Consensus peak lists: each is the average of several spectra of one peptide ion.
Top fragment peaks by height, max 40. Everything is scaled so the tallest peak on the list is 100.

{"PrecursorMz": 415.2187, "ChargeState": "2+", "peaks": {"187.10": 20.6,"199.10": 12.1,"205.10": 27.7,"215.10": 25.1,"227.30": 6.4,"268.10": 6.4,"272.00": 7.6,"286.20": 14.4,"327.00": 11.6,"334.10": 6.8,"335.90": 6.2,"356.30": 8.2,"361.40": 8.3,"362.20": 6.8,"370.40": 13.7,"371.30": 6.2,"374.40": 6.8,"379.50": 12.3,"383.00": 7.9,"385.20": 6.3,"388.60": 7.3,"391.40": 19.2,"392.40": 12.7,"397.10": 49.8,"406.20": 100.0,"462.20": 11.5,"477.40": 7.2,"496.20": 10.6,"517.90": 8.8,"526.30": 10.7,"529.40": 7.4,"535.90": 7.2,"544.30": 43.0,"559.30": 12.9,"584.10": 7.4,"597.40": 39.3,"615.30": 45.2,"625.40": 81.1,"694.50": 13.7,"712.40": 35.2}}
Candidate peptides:
1. DVAPLESV (confidence 0.99)
Modified residues: none; Molecular formula: C36H60N8O14; Calculated mass: 828.4229 Da; Residues whose order the peaks leave open: D1-V2, P4-L5
Peak identities:
* 406.20 = p-H2O²⁺
* 625.40 = b6
* 615.30 = y6
* 544.30 = y5
* 712.40 = b7
* 205.10 = y2
* 215.10 = b2
* 187.10 = a2 or y2-H2O
* 286.20 = b3
* 526.30 = y5-H2O
* 496.20 = b5
* 334.10 = y3
* 268.10 = b3-H2O

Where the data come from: Sample source (organism): Schizosaccharomyces pombe. Peptides were fragmented with CID. Fragment masses are of low resolution, good to about 0.5 m/z.